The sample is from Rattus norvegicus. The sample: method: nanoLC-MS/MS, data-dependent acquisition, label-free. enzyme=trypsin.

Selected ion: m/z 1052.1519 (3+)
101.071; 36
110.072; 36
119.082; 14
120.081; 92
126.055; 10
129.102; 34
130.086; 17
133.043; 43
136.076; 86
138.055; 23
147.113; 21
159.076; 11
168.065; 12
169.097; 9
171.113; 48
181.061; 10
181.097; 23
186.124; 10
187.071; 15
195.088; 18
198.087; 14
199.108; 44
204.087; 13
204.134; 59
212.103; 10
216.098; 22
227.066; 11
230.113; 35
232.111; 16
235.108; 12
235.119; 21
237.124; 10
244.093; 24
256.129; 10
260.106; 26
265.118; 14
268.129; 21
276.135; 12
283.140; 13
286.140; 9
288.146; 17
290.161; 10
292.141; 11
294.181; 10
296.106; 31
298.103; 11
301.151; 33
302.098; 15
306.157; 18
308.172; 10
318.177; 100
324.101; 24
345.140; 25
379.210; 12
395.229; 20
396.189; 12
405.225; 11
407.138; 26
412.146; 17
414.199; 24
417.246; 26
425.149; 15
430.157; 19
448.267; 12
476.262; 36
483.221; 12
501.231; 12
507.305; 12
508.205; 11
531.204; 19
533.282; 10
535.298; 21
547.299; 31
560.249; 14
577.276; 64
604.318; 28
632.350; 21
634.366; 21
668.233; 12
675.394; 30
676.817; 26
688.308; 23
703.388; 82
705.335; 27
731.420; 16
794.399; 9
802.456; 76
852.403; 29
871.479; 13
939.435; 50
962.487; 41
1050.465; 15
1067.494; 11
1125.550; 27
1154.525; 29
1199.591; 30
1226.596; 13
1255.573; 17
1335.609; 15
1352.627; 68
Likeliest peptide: APHGLAGVVC[+57.0215]YTQDADFPTSQSFQC[+57.0215]VNGK
Assignment confidence: almost certain, 99%
Modifications: carbamidomethylation on C10 and carbamidomethylation on C25
Monoisotopic mass: 3153.4284 Da
Share of listed intensity explained: 84%
Cleavages seen: 22 of 28
Protein match: Complement factor I (Cfi, Q9WUW3)
Residues: 210-238
Species: Rattus norvegicus
Stretches of unproven order: A1-P2, G4-L5, Q13-F17
Labelled peaks: 318.177 y3, 120.081 immonium F, 136.076 immonium Y, 703.388 b8, 802.456 b9, 1352.627 y12, 577.276 y5, 204.134 y2, 939.435 y8, 171.113 internal GL, 199.108 internal PT, 133.043 immonium C(cam), 962.487 b10, 101.071 immonium Q, 476.262 b5, 110.072 immonium H, 230.113 internal TQ, 129.102 y1-18, 301.151 y3-17, 296.106 internal C[+57.0215]Y-28, 547.299 b6, 675.394 a8, 852.403 y7, 1154.525 y10, 604.318 b7, 1125.550 b11, 705.335 y6, 417.246 y4, 407.138 internal C[+57.0215]YT-18, 676.817 y12(2+), 260.106 internal VC[+57.0215], 345.140 internal TQD, 414.199 internal PTSQ, 324.101 internal C[+57.0215]Y, 244.093 internal QD, 181.097 internal PT-18, 688.308 y6-17, 216.098 internal SQ, 235.119 internal PH, 268.129 internal PTS-18, 147.113 y1, 430.157 internal QDAD, 306.157 b3, 195.088 internal HG, 130.086 y1-17, 1255.573 y11, 288.146 b3-18, 232.111 internal VC[+57.0215]-28, 302.098 internal DAD, 1335.609 y12-17, 187.071 internal DA, 1050.465 y9-17, 425.149 internal C[+57.0215]YT, 265.118 internal YT, 198.087 internal SQ-18, 560.249 y5-17, 1226.596 b12, 276.135 internal FQ, 448.267 a5, 235.108 internal SF, 501.231 internal PTSQS, 379.210 internal HGLA, 508.205 internal YTQD, 1067.494 y9, 405.225 internal PHGL, 159.076 internal DA-28, 292.141 internal PHG, 186.124 y2-18, 212.103 internal TQ-18, 308.172 internal HGL, 533.282 internal PHGLAG, 237.124 internal YT-28, 169.097 b2, 286.140 internal PTS